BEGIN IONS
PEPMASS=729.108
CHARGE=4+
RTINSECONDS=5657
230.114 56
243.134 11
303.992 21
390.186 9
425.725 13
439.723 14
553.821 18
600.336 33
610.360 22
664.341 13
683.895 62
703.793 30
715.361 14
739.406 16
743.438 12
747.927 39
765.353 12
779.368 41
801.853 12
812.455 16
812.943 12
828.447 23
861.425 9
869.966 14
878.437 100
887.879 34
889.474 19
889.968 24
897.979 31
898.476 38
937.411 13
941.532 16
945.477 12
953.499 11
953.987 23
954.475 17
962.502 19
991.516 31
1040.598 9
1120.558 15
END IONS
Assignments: y_5+ at 600.336, y_6+ at 715.361, y_7+ at 828.447, y_8+ at 941.532, y_9+ at 1040.598, b_11++ at 703.793, b_13++ at 801.853, b_15++ at 887.879, b_16++ at 937.411
Best match: RDFVDHC[Carbamidomethyl]DFVDPVDGVVLIDPEQVK (prob. 90%)
Chemical formula: C129H197N33O42S
Calculated monoisotopic mass: 2912.4015 Da
Share of listed intensity explained: 20%
Bond coverage: 8 of 24
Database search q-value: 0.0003
Taxon: Danio rerio
Stretches of unproven order: R1-D11, P12-V13, D14-G15, P21-K25

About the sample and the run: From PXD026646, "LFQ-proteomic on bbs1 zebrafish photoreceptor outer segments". Species of origin: Danio rerio. Experimental condition: material: photoreceptor outer segments (retina); genotype: wild type sibling; time: adult, 5 months; extract: sucrose gradient enriched outer segments. The digesting enzyme was trypsin. Spectra from Q Exactive HF, fragmentation method HCD.